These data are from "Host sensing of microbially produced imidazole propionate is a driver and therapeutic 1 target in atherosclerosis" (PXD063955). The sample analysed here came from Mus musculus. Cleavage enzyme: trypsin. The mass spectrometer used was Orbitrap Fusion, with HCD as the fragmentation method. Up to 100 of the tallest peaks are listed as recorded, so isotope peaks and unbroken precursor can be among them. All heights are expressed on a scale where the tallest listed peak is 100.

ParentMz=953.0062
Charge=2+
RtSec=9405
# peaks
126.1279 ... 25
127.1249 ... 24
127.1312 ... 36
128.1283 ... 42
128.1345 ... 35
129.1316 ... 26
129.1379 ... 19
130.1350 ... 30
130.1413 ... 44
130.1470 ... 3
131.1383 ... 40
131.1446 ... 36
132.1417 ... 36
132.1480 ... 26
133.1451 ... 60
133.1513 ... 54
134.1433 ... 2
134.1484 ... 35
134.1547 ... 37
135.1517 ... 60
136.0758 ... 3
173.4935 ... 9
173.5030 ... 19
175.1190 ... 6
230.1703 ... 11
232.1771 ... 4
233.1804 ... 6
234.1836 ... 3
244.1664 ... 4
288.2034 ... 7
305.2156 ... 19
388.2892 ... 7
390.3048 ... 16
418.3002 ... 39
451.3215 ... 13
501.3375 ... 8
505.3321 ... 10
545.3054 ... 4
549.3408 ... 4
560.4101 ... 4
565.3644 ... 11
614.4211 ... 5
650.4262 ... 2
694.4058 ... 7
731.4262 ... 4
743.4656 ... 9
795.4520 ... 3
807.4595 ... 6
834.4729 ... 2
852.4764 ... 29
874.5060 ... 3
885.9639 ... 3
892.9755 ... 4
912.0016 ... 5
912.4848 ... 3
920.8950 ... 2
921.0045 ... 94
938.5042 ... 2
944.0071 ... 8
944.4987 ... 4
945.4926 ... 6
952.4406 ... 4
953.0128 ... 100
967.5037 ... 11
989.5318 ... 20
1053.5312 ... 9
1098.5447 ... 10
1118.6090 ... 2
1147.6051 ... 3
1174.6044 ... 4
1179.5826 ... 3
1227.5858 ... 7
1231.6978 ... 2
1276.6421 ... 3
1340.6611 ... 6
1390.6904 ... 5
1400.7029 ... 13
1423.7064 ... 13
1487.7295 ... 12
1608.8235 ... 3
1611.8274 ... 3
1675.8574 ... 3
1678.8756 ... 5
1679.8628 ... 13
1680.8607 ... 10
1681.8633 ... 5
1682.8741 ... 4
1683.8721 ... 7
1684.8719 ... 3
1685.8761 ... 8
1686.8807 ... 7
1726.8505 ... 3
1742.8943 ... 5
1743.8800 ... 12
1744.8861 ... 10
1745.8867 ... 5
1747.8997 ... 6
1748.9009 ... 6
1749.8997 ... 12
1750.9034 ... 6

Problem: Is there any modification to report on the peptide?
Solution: Yes, the peptide carries a TMTpro tag on the N-terminus, oxidation on M2 and a TMTpro tag on K11.

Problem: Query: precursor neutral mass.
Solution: Take the m/z, subtract 1.00728, multiply what remains by 2, and you get 1903.998 Da.

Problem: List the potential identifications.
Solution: {"[+304.2071]-LM[+15.9949]IEMDGTENK[+304.2071]": "near certain"}

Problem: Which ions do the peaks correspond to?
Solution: y1 = 451.3215; y2 = 565.3644; y3 = 694.4058; y4 = 795.4520; y5 = 852.4764; y6 = 967.5037; y7 = 1098.5447; y8 = 1227.5858; b1 = 418.3002; b4 = 807.4595; b5 = 938.5042; b6 = 1053.5312; y5-H2O = 834.4729; y10-CH4SO = 1423.7064; b2-CH4SO = 501.3375; b3-CH4SO = 614.4211; b4-CH4SO = 743.4656; b5-CH4SO = 874.5060; b6-CH4SO = 989.5318; b8-CH4SO = 1147.6051; b9-CH4SO = 1276.6421; b10-CH4SO = 1390.6904; a1 = 390.3048; a3 = 650.4262; prec-CH4SO++ = 921.0045; prec-H2O++ = 944.0071; tag ion = 305.2156; tag reporter = 126.1279; tag reporter = 127.1249; tag reporter = 127.1312; tag reporter = 128.1283; tag reporter = 128.1345; tag reporter = 129.1316; tag reporter = 129.1379; tag reporter = 130.1350; tag reporter = 130.1413; tag reporter = 130.1470; tag reporter = 131.1383; tag reporter = 131.1446; tag reporter = 132.1417; tag reporter = 132.1480; tag reporter = 133.1451; tag reporter = 133.1513; tag reporter = 134.1433; tag reporter = 134.1484; tag reporter = 134.1547; tag reporter = 135.1517